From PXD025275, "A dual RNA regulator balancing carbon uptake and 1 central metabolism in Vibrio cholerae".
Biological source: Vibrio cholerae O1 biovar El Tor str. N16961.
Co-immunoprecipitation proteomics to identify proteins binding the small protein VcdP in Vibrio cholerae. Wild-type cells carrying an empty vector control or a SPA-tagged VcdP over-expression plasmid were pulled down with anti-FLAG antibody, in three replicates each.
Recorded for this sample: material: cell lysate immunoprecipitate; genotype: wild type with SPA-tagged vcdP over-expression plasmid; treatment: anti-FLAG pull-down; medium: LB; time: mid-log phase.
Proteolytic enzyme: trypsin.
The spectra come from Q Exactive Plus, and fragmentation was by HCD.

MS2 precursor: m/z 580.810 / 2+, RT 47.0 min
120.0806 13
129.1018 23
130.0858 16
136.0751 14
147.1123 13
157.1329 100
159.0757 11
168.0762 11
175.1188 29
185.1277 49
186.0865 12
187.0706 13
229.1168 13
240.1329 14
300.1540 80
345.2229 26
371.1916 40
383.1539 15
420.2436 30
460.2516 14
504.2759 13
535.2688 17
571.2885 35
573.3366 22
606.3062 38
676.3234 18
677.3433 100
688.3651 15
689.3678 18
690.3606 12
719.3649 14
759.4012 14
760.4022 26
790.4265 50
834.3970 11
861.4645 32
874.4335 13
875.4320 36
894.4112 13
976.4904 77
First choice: ALDALAADSSVK
How sure: high, 99%
Modified residues: none | Chemical formula: C49H85N13O19 | Theoretical neutral mass: 1159.6085 Da | Bonds covered: 8 of 11 | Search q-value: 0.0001 | From protein: Fatty acid oxidation complex subunit alpha (fadB, Q9KNI1) | Organism: Vibrio cholerae
Fragment annotation: 129.1018: y1-18; 130.0858: y1-17; 147.1123: y1; 157.1329: a2; 159.0757: DA-28 internal; 185.1277: b2; 187.0706: DA internal; 229.1168: LD internal; 300.1540: b3; 371.1916: b4; 420.2436: y4; 535.2688: y5; 606.3062: y6; 677.3433: y7; 790.4265: y8; 861.4645: y9; 976.4904: y10